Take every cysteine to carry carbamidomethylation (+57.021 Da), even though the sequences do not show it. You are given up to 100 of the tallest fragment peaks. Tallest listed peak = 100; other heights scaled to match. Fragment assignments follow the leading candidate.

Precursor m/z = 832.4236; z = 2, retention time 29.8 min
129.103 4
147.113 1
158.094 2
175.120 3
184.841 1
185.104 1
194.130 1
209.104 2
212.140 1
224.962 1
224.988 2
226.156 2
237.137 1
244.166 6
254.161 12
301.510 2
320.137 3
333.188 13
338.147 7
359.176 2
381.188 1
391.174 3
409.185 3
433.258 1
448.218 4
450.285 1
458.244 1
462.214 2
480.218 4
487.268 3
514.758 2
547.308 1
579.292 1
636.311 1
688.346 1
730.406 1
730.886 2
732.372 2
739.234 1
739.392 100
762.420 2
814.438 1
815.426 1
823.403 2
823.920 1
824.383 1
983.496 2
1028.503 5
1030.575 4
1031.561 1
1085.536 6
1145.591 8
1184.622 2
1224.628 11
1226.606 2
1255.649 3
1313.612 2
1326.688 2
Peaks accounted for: 129.103 [y1-H2O]; 147.113 [y1]; 226.156 [y2-H2O]; 244.166 [y2]; 320.137 [b3-H2O]; 338.147 [b3]; 381.188 [a4]; 391.174 [b4-H2O]; 409.185 [b4]; 462.214 [b5-H2O]; 480.218 [b5]; 514.758 [y9++]; 579.292 [b6]; 636.311 [b7]; 732.372 [y14++]; 762.420 [y7]; 823.403 [precursor-H2O++]; 1028.503 [y9]; 1085.536 [y10]; 1184.622 [y11]; 1255.649 [y12]; 1326.688 [y13]
Match: EAHAAVGHEFNLGSPK, fairly high, 90%
Molecular formula: C73H110N22O23
Calculated mass: 1662.8114 Da
Precursor error: +12.8 ppm
Cleavages seen: 9 of 15
Protein match: DNA polymerase I (polA, A0ABY6I3S5)
Position in protein: 542-557
Measured neutral mass: 1662.833 Da

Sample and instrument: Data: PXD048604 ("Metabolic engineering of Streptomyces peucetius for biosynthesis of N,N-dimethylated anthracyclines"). Organism(s): Streptomyces peucetius subsp. caesius. Digestion enzyme: trypsin. Fragmentation: HCD; instrument: Q Exactive HF.